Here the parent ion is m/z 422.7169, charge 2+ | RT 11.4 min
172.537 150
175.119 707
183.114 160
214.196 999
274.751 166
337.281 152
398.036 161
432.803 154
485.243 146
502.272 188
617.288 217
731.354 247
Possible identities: {"LNDQAQR": "almost certain"}
PTMs: none
Share of listed intensity explained: 44%
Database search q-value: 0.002
Neutral mass: 843.419 Da
Assigned peaks:
  175.119 y1
  485.243 y4-17
  502.272 y4
  617.288 y5
  731.354 y6

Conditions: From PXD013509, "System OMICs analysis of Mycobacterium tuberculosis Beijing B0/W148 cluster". The sample analysed here came from Mycobacterium tuberculosis. Cleaved with trypsin. Analysis was carried out on Q Exactive.